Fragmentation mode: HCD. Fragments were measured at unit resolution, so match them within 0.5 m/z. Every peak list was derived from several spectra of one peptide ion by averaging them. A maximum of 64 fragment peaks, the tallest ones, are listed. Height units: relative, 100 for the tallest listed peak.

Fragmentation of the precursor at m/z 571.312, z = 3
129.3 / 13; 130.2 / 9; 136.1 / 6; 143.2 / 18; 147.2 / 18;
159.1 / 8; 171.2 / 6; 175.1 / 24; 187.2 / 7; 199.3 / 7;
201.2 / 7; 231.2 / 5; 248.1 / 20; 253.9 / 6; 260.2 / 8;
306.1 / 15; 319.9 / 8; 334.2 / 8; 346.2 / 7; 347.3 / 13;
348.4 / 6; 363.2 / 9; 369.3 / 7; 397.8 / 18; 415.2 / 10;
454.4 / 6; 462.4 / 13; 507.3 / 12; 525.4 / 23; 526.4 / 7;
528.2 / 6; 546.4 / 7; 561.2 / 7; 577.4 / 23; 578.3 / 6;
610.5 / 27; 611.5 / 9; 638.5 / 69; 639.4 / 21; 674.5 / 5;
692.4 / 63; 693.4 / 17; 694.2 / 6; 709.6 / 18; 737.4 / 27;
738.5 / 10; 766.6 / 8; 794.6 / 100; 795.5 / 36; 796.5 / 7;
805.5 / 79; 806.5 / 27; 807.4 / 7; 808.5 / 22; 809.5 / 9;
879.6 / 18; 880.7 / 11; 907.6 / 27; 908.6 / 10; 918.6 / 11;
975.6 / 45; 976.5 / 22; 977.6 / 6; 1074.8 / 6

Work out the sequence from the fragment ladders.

Precursor m/z = 571.312, charge = 3+, neutral mass = 1710.914 Da.

y-ion ladder, read starting at the C-terminus, from H2O plus a proton (19.018):
y1 147.2: +128.2 = K/Q
y2 260.2: +113.0 = L/I
y3 347.3: +87.1 = S
y4 462.4: +115.1 = D
y5 577.4: +115.0 = D
y6 692.4: +115.0 = D
y7 805.5: +113.1 = L/I
y8 918.6: +113.1 = L/I
y9 975.6: +57.0 = G
y10 1074.8: +99.2 = V
From the last y ion up to MH+: 637.1 = an unread stretch

b-ion ladder, read starting at the N-terminus, from a single proton (1.007):
b? 525.4: +524.4 = an unread stretch
b? 638.5: +113.1 = L/I
b? 737.4: +98.9 = V
b? 794.6: +57.2 = G
b? 907.6: +113.0 = L/I

So far the sequence reads {524.4}LVGLLDDDSL(K/Q), with masses in place of the unread parts. Mass does not tell L from I, so L stands for either.

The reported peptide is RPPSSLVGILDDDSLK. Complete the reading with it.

524.4: RPPSS, 524.271 by calculation
Its calculated mass is 1710.915 Da, and the precursor gives 1710.914.

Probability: 99%
What each peak is: {"147.2": "y1", "260.2": "y2", "319.9": "b6 2+", "347.3": "y3", "369.3": "b7 2+", "397.8": "b8 2+", "454.4": "b9 2+", "462.4": "y4", "507.3": "b5-H2O", "525.4": "b5", "526.4": "b5 13C", "577.4": "y5", "578.3": "y5 13C", "610.5": "a6", "638.5": "b6", "639.4": "b6 13C", "692.4": "y6", "693.4": "y6 13C", "709.6": "a7", "737.4": "b7", "738.5": "b7 13C", "794.6": "b8", "795.5": "b8 13C", "805.5": "y7", "806.5": "y7 13C", "907.6": "b9", "908.6": "b9 13C", "918.6": "y8", "975.6": "y9", "976.5": "y9 13C", "1074.8": "y10"}